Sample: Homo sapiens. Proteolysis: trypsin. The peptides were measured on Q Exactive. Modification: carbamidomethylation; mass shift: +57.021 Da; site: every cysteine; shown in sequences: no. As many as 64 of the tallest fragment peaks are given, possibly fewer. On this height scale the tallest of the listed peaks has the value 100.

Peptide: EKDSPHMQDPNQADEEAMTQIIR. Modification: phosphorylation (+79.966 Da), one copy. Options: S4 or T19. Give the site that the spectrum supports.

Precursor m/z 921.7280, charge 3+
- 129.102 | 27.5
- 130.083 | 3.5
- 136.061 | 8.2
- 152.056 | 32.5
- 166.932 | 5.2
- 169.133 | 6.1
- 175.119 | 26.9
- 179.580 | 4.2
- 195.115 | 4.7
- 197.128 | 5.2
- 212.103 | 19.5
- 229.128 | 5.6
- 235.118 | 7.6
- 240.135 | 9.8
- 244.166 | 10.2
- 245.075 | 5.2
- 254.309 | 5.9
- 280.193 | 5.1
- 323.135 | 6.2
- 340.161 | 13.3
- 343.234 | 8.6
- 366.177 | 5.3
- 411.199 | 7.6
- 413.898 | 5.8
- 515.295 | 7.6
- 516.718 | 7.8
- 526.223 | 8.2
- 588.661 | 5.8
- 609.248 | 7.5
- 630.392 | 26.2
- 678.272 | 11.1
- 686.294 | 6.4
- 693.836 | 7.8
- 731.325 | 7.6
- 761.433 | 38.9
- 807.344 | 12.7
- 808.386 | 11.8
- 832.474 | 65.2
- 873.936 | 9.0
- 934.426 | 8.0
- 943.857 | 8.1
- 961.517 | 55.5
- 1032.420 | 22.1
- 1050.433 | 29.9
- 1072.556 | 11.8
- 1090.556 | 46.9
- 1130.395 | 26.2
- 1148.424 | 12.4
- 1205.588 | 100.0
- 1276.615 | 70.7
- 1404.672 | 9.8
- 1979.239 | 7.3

S4, not T19, is consistent with y7 at 832.474, y10 at 1205.588 and y11 at 1276.615. Site: S4. Peptide: EKDS[Phospho]PHMQDPNQADEEAMTQIIR.

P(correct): 99%
Explained peaks: y1 = 175.119, PN internal = 212.103, PH internal = 235.118, b2-18 = 240.135, DE internal = 245.075, PNQ internal = 340.161, PNQA internal = 411.199, PNQAD internal = 526.223, PHMQD internal = 609.248, y5 = 630.392, y12-18^2 = 693.836, y6 = 761.433, b7-98 = 807.344, y14^2 = 808.386, y7 = 832.474, y8 = 961.517, b9-98 = 1050.433, y9-18 = 1072.556, y9 = 1090.556, b9-18 = 1130.395, b9 = 1148.424, y10 = 1205.588, y11 = 1276.615, y12 = 1404.672